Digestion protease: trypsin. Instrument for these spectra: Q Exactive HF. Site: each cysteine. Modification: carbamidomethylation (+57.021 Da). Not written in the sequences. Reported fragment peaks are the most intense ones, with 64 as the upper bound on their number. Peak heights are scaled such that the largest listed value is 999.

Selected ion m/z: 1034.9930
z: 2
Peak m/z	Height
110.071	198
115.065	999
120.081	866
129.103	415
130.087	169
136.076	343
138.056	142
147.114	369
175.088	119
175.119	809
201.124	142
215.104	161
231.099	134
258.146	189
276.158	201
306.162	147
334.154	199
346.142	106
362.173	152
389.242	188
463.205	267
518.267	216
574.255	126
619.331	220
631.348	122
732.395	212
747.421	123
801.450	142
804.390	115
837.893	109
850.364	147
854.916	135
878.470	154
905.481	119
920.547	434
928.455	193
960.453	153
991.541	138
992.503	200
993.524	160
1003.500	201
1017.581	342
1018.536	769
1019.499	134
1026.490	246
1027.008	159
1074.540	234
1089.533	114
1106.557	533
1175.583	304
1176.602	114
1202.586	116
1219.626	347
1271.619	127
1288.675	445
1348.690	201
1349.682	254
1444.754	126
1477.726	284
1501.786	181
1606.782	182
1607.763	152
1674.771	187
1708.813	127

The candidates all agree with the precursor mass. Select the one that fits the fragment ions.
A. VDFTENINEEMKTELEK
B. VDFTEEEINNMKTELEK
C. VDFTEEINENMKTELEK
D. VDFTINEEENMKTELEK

Pick B, VDFTEEEINNMKTELEK.

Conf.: near certain
Fragment assignments: 147.11: y1+, 276.16: y2+, 389.24: y3+, 619.33: y5+, 747.42: y6+, 878.47: y7+, 992.50: y8+, 1106.56: y9+, 1219.63: y10+, 1348.69: y11+, 1477.73: y12+, 1606.78: y13+, 215.10: b2+, 362.17: b3+, 850.36: b7+, 129.10: y1-H2O+, 130.09: y1-NH3+, 258.15: y2-H2O+, 1089.53: y9-NH3+, 574.26: b5-H2O+, 1026.49: precursor-NH3++, 120.08: imm(F), 1349.68: y11+ iso1